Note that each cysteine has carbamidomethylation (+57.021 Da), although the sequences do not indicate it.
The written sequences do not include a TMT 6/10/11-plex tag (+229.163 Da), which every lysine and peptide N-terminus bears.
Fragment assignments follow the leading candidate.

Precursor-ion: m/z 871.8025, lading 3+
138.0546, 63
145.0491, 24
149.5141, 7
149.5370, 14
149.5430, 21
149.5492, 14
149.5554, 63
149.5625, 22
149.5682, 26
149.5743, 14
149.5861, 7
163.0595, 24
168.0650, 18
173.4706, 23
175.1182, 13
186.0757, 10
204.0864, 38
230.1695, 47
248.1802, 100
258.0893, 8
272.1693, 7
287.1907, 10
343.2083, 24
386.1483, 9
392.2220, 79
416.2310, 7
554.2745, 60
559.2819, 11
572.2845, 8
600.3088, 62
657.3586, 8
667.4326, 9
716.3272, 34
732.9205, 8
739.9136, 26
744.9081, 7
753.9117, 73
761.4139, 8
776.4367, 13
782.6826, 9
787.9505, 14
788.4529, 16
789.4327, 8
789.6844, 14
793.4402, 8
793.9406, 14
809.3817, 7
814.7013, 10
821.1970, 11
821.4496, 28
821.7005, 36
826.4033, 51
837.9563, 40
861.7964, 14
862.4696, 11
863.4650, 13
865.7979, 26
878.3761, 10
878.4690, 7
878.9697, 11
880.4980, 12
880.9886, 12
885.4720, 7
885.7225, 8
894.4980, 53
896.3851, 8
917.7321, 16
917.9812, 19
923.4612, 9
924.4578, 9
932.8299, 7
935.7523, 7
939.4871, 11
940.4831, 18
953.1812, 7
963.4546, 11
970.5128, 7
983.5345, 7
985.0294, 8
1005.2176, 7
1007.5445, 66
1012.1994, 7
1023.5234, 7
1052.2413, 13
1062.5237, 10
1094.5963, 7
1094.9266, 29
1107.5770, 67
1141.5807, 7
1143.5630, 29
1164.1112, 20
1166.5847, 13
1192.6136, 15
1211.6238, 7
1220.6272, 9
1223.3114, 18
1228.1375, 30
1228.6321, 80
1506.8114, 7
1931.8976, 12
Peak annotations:
175.1182,y1 +R
600.3088,y6
826.4033,y8 +PE
939.4871,y9 +L
1107.5770,y11 +PA
732.9205,y12++ +K
776.4367,y13++ +S
985.0294,y18++
1164.1112,y22++
287.1907,b1 +G
963.4546,b9
1062.5237,b10 +V
1506.8114,b12 +SK
753.9117,b12++
837.9563,b14++ +PA
894.4980,b15++ +L
1007.5445,b17++ +PE
809.3817,y8-NH3
744.9081,b12-H2O++
1211.6238,b22-NH3++
865.7979,precursor-H2O+++
230.1695,tag ion
Proposed sequence: GPSSSSGSSVSKPALPEPSGPSR
Certainty: 0.99
Modifications: only the fixed ones; Molecular formula: C105[13C]8H187N29[15N]2O39; Calculated monoisotopic mass: 2612.3812 Da; Error: +1.7 ppm; Explained intensity: 30%; Bond coverage: 10 of 22; From protein: Seipin-like protein (CTHT_0042810, G0SAM5); Organism: Chaetomium thermophilum; Neutral mass: 2612.386 Da; Stretches of unproven order: P2-S5, S6-S9, P13-A14, P16-E17, P18-S22

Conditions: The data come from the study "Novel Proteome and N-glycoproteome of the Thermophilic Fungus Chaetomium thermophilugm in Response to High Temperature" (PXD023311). The biological material was derived from Thermochaetoides thermophila. Experimental condition: strain: CGMCC 3.17990; material: mycelium; medium: CCM medium; time: 3 days growth; temperature: 30, 50 and 55 °C mixed in one TMT set; fraction: 13. Peptides were generated by digestion with trypsin. Instrument used: Q Exactive Plus. Fragmentation used: HCD.